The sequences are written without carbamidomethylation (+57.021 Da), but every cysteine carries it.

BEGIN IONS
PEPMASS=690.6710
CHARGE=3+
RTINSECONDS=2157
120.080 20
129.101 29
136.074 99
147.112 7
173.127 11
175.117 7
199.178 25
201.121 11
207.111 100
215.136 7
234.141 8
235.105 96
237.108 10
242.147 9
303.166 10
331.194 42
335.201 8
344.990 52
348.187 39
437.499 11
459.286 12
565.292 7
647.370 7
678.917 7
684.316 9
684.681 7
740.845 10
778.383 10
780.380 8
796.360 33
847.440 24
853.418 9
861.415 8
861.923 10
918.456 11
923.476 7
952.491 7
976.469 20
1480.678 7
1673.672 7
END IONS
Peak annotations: 207.111 = a2; 136.074 = Y immonium; 235.105 = b2; 331.194 = y3; 348.187 = b3; 796.360 = y14-NH3++; 129.101 = y1-H2O; 847.440 = y8; 976.469 = y9; 120.080 = F immonium; 459.286 = y4; 740.845 = y13++; 861.923 = y15++ 13C; 242.147 = int. LQ; 861.415 = y15++; 234.141 = y2; 1480.678 = y13; 147.112 = y1
What it could be:
#1 AYLLQNFNEEGTTEKPSK picked at isotope +1: 55%
#2 AYLLQ[Deamidated]NFNEEGTTEKPSK: 25%
#3 AYLLQNFN[Deamidated]EEGTTEKPSK: 5%
Protein: E3 ubiquitin-protein ligase UBR4 (UBR4, Q5T4S7) | Residues: 1175-1192 | Organism: Homo sapiens

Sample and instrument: The sample was sourced from Homo sapiens. Protease for the digest: trypsin. How were the ions fragmented? By HCD.